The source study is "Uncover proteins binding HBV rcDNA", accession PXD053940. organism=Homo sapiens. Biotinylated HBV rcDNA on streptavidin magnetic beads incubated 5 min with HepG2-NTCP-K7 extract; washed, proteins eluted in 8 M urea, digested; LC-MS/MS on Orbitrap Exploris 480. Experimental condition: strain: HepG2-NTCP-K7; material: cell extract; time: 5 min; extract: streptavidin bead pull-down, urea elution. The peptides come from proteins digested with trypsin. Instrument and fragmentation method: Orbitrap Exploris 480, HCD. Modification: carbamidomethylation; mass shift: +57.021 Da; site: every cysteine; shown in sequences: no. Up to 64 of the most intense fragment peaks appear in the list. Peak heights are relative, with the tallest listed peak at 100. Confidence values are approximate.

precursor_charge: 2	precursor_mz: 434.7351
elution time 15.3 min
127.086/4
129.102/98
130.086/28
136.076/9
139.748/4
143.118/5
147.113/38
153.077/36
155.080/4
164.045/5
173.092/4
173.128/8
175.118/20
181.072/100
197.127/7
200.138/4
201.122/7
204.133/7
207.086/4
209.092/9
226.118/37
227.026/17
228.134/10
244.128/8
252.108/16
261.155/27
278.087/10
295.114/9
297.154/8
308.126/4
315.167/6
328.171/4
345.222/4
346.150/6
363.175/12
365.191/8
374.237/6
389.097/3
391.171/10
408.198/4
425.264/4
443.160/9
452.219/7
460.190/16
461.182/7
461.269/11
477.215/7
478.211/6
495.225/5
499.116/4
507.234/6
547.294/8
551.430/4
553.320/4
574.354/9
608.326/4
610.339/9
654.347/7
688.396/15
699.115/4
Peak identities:
147.113,y1
261.155,y2
374.237,y3
461.269,y4
574.354,y5
688.396,y6
181.072,b1
295.114,b2
408.198,b3
495.225,b4
129.102,y1-H2O
130.086,y1-NH3
244.128,y2-NH3
278.087,b2-NH3
391.171,b3-NH3
477.215,b4-H2O
153.077,a1
173.128,int(LS-CO)
200.138,int(NL-CO)
201.122,int(LS)
228.134,int(NL)
297.154,int(NLS-H2O)
315.167,int(NLS)
Candidate: (carb)-HNLSLNK
ID confidence: good, 90%
Formula: C36H61N13O12; Bond coverage: 6 of 6; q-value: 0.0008; Residues whose order the peaks leave open: none